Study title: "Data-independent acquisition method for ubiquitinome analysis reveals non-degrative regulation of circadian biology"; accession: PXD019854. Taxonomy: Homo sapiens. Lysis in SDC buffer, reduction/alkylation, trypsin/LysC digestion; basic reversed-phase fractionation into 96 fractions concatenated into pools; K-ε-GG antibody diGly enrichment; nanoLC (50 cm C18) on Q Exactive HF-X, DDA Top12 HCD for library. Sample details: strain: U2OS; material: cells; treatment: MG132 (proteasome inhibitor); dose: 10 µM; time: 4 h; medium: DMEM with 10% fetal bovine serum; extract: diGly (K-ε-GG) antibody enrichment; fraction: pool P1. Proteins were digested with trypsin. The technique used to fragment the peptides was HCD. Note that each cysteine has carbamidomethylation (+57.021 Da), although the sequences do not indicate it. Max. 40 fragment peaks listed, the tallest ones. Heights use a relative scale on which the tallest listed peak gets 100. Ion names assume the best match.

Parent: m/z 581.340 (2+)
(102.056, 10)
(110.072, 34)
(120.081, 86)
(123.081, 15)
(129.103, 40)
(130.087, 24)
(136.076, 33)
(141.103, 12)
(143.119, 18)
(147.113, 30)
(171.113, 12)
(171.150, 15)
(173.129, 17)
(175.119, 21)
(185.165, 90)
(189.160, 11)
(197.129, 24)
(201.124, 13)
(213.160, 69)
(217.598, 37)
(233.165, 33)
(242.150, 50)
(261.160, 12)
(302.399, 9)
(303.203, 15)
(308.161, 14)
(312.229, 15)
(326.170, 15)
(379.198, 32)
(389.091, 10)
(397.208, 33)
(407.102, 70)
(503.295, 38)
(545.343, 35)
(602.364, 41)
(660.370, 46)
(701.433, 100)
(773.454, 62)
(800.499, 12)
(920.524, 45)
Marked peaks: 120.081 (imm F), 129.103 (y1-H2O), 130.087 (y1-NH3), 147.113 (y1), 242.150 (b3), 303.203 (y3), 545.343 (y4), 660.370 (y5), 773.454 (y6), 920.524 (y7)
Possible peptides:
1) AGLFIDK[+114.0429]GVK - 90%
Modifications: a diglycine remnant of ubiquitin on K7
Theoretical neutral mass: 1160.6554 Da
Bonds covered: 6 of 9
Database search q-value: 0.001
From protein: Cell surface hyaluronidase CEMIP2 (CEMIP2, Q9UHN6)
Protein's organism: Homo sapiens